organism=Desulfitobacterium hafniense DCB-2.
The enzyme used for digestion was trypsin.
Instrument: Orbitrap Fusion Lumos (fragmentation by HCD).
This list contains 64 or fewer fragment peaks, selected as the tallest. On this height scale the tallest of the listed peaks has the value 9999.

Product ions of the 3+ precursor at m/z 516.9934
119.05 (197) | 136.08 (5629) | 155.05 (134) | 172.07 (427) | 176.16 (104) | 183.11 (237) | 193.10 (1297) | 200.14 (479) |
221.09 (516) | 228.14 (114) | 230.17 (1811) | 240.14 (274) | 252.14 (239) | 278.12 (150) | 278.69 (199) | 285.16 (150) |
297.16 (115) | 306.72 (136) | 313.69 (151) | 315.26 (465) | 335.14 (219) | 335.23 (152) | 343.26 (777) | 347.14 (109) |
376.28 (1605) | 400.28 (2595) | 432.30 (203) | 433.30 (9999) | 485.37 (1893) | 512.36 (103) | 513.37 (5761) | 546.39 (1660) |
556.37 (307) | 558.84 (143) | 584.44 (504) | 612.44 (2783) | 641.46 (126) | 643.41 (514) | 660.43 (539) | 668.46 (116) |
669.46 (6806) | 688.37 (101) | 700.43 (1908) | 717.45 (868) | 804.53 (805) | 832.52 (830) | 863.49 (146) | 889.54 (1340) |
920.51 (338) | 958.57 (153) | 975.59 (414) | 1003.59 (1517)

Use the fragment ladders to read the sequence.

The uncharged mass of the precursor at m/z 516.9934 (3+) is 1547.958 Da.

Stepping through the y ions from the C-terminus, beginning from water plus a proton (19.018):
y1 376.28: +357.26 = K(+229.16)
y2 433.30: +57.02 = G
y3 546.39: +113.09 = L/I
y4 660.43: +114.04 = N
y5 717.45: +57.02 = G
Final y -> MH+: 831.52 = residues not identified by this step

The b ladder begins at 1.007 (a proton) and is read from the N-terminus:
b1 343.26: +342.25 = L/I with the terminal +229.16
b2 400.28: +57.02 = G
b3 513.37: +113.09 = L/I
b4 612.44: +99.07 = V
b5 669.46: +57.02 = G
b6 832.52: +163.06 = Y
b7 889.54: +57.02 = G
b8 1003.59: +114.05 = N
From the last b ion to the whole peptide (MH+ - H2O): 527.37 = residues not identified by this step

For the matched peptide, [TMT6plex]-IGIVGYGNLGK[TMT6plex], the calculated mass is 1547.944 Da. The mass differences alone cannot distinguish L from I.

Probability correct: 99%
Fragment ions: y2 at 433.30, b5 at 669.46, b3 at 513.37, Y immonium at 136.08, b4 at 612.44, b2 at 400.28, y5-17 at 700.43, a3 at 485.37, intact tag at 230.17, y3 at 546.39, y1 at 376.28, b8 at 1003.59, b7 at 889.54, internal-GY-28 at 193.10, y5 at 717.45, b6 at 832.52, a6 at 804.53, b1 at 343.26, y4 at 660.43, internal-GY at 221.09, y4-17 at 643.41, a4 at 584.44, internal-NL-28 at 200.14, a1 at 315.26, internal-GN at 172.07, a8 at 975.59, y7-17 at 920.51, internal-YGN at 335.14, internal-GYG at 278.12, internal-GNL at 285.16, y6-17 at 863.49, a5 at 641.46, internal-NL at 228.14